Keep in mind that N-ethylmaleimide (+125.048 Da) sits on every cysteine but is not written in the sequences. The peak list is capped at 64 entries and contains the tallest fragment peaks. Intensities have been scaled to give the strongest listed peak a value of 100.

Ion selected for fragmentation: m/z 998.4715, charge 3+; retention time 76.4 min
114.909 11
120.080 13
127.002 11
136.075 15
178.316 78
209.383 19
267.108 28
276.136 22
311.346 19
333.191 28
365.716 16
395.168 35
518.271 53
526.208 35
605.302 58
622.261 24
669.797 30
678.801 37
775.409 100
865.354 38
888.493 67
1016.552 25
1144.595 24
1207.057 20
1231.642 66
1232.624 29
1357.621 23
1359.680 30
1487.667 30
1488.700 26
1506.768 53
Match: EHQMPGGQYTNLMFQSQQLGLSGQWK 0.99
Modifications: none; Chemical formula: C131H197N37O40S2; Calculated monoisotopic mass: 2992.3960 Da; Backbone bonds with an ion: 14 of 25
Fragment assignments: y7 (775.409), y8 (888.493), y11 (1231.642), y5 (605.302), y13 (1506.768), y4 (518.271), b8 (865.354), b12^2 (678.801), b3 (395.168), b4 (526.208), b12-18^2 (669.797), y2 (333.191), b2 (267.108), y9 (1016.552), b11^2 (622.261), int(FQ) (276.136), immonium Y (136.075), immonium F (120.080)

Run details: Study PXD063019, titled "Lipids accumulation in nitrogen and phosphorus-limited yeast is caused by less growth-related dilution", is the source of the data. Species listed for the study: Yarrowia lipolytica and Rhodotorula toruloides. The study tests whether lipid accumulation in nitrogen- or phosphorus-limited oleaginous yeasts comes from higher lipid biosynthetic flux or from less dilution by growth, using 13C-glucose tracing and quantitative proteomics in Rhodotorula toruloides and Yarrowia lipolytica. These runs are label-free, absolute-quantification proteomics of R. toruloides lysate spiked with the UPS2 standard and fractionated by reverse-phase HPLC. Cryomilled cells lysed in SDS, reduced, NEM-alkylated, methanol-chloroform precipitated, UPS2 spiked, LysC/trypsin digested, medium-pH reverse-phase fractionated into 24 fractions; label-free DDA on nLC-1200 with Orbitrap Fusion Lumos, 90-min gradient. Conditions of this sample: strain: IFO0880; material: cells; method: label-free data-dependent acquisition, Orbitrap Fusion Lumos. The enzyme used for digestion was trypsin. Peptide fragmentation: HCD.